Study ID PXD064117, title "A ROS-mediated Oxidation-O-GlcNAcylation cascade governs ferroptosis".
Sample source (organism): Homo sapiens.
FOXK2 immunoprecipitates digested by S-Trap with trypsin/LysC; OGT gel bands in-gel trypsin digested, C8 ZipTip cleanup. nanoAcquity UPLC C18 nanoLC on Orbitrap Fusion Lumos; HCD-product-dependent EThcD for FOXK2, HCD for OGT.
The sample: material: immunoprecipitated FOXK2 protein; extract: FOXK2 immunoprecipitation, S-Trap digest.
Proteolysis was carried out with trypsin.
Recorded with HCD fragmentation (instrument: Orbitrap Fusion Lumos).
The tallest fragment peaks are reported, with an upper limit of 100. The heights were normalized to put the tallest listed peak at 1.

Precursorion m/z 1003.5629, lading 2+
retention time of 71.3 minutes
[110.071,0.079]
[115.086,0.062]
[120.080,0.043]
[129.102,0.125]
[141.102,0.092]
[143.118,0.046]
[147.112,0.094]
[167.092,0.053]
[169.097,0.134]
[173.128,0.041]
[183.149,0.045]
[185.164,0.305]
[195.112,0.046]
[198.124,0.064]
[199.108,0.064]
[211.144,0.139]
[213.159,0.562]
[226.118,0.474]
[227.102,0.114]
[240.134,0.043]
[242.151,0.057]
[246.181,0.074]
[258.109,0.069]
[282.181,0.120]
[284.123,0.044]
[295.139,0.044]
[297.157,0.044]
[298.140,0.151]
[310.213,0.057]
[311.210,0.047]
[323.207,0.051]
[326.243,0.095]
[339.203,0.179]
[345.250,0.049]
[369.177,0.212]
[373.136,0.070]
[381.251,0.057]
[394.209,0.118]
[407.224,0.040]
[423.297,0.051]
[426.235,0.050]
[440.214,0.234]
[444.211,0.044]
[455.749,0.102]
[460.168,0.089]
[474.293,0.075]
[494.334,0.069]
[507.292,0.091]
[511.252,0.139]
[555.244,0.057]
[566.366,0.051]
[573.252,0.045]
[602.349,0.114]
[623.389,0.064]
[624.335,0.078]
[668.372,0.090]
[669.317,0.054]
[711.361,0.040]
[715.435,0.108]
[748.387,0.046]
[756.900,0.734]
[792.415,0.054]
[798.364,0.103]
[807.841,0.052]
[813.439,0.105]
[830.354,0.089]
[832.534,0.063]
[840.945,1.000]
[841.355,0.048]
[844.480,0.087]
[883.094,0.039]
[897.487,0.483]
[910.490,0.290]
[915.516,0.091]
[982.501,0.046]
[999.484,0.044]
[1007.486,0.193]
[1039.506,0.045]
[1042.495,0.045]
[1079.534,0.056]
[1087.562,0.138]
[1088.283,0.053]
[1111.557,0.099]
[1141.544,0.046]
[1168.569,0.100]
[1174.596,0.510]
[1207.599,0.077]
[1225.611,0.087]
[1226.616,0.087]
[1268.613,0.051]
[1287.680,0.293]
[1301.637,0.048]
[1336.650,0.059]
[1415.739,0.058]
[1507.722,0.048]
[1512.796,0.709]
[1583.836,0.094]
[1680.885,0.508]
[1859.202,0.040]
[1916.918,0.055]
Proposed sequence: LVLPAPQISD(cam)AELQEVVK, probability 0.90
Formula: C90H152N22O29
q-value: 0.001
Neutral mass: 2005.111 Da
Identified fragments: 129.10 = y1-H2O | 141.10 = internal-PA-CO | 147.11 = y1 | 169.10 = internal-PA | 183.15 = internal-LP-CO | 185.16 = a2 | 198.12 = internal-PQ-CO | 211.14 = internal-LP | 213.16 = b2 | 226.12 = internal-PQ | 242.15 = internal-QI | 246.18 = y2 | 258.11 = internal-QE | 282.18 = internal-LPA | 297.16 = internal-APQ | 310.21 = internal-VLP | 326.24 = b3 | 339.20 = internal-PQI | 345.25 = y3 | 373.14 = internal-D(cam)AE | 381.25 = internal-VLPA | 394.21 = internal-PAPQ | 423.30 = b4 | 426.24 = internal-PQIS | 444.21 = internal-ISD(cam)A | 460.17 = internal-SD(cam)AE | 474.29 = y4 | 494.33 = b5 | 507.29 = internal-PAPQI | 602.35 = y5 | 669.32 = internal-PQISD(cam)A | 715.44 = y6 | 748.39 = y13-NH3++ | 756.90 = y13++ | 792.42 = y14++ | 832.53 = b8 | 840.95 = y15++ | 844.48 = y7 | 897.49 = y16++ | 915.52 = y8 | 1087.56 = y9 | 1174.60 = y10 | 1287.68 = y11 | 1415.74 = y12 | 1512.80 = y13 | 1583.84 = y14 | 1680.89 = y15